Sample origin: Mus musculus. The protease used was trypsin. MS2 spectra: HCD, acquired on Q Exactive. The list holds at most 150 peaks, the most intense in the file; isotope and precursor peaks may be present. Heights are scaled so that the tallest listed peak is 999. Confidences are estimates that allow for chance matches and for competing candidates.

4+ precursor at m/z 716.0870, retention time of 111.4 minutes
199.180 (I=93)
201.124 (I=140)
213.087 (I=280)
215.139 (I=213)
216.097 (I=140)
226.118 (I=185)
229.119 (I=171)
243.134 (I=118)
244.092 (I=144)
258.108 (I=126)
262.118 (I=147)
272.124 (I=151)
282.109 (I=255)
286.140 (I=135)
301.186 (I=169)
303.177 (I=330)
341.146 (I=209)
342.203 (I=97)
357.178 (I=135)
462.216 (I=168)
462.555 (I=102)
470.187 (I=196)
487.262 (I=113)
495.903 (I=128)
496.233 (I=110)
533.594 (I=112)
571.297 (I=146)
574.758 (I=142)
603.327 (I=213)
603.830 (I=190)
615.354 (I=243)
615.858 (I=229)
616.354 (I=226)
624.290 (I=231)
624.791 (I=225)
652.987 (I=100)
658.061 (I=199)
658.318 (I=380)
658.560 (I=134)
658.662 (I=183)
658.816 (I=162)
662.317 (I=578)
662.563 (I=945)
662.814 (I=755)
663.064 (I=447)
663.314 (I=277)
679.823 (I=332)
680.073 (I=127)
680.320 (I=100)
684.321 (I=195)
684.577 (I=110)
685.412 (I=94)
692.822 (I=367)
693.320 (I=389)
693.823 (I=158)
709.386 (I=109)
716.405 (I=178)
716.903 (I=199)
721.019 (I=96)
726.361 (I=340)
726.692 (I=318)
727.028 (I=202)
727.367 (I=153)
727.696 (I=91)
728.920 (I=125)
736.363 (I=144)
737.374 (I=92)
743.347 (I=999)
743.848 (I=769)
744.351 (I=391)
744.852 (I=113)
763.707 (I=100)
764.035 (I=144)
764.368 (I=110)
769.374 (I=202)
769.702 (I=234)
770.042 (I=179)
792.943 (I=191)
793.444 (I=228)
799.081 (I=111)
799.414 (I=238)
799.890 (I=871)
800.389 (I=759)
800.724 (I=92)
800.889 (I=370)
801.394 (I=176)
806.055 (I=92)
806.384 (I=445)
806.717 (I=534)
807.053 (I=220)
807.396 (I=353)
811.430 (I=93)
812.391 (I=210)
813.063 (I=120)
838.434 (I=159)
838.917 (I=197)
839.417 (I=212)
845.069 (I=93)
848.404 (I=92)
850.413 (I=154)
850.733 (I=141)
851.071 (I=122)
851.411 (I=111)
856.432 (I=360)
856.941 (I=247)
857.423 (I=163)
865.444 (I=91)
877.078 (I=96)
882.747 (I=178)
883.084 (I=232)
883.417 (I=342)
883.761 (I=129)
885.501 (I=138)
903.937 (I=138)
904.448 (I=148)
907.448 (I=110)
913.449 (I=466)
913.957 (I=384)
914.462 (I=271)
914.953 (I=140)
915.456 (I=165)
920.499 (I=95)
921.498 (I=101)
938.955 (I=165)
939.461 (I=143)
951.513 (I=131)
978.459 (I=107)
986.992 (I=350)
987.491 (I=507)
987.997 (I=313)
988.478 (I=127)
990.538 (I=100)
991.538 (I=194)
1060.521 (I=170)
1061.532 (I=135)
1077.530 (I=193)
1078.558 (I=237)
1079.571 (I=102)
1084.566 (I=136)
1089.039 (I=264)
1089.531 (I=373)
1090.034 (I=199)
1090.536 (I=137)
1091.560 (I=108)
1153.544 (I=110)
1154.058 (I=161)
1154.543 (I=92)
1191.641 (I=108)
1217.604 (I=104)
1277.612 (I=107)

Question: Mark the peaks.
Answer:
303.177  y2
848.404  y6
574.758  y9++
624.290  y10++
692.822  y11++
462.216  y11+++
743.347  y12++
495.903  y12+++
799.890  y13++
533.594  y13+++
856.432  y14++
571.297  y14+++
913.449  y15++
986.992  y16++
658.318  y16+++
1060.521  y17++
1089.039  y18++
726.361  y18+++
1153.544  y19++
769.374  y19+++
1217.604  y20++
850.413  y21+++
882.747  y22+++
662.317  y22++++
216.097  b3
857.423  b16++
684.321  y11-NH3++
978.459  y16-NH3++
341.146  int PDQ
470.187  int PDQE
462.555  y11+++ iso1
496.233  y12+++ iso1
624.791  y10++ iso1
662.563  y22++++ iso1
662.814  y22++++ iso2
663.064  y22++++ iso3
693.320  y11++ iso1
693.823  y11++ iso2
726.692  y18+++ iso1
727.028  y18+++ iso2
727.367  y18+++ iso3
743.848  y12++ iso1
744.351  y12++ iso2
744.852  y12++ iso3
769.702  y19+++ iso1
770.042  y19+++ iso2
800.389  y13++ iso1
800.889  y13++ iso2
801.394  y13++ iso3
856.941  y14++ iso1
883.084  y22+++ iso1
883.417  y22+++ iso2
913.957  y15++ iso1
914.462  y15++ iso2
987.491  y16++ iso1
987.997  y16++ iso2
1089.531  y18++ iso1
1090.034  y18++ iso2
1090.536  y18++ iso3

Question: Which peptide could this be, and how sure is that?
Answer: AGSPDQEGFFNLLTHVQGDRMEEQR
Confidence in the match: 99%
Also possible: -